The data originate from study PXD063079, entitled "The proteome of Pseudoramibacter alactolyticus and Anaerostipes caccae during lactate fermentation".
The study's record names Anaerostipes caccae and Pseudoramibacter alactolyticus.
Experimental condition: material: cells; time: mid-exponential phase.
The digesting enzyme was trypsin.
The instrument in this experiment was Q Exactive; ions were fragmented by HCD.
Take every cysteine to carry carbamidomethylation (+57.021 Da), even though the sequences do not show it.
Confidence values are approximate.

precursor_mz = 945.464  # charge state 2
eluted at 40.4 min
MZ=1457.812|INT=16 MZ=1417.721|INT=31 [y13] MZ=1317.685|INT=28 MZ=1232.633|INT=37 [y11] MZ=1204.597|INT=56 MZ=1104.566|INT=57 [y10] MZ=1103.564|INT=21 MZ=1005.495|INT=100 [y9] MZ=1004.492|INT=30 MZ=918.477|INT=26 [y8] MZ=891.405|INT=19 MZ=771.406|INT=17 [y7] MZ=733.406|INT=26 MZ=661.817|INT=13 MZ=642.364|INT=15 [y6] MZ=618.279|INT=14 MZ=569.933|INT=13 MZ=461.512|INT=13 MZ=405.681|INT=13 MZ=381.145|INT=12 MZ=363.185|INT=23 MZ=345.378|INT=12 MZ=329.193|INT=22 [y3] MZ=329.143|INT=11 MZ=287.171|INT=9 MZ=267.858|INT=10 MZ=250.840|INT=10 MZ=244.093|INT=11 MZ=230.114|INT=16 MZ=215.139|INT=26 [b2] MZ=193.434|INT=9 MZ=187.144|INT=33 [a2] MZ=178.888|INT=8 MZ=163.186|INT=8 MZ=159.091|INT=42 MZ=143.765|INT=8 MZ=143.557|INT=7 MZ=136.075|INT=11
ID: TLEEGQQVSFEIAEGPR [0.99]
Share of listed intensity explained: 44%; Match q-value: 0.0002; Observed mass: 1888.913 Da; Stretches of unproven order: T1-L2, G5-Q6, I12-E14, G15-R17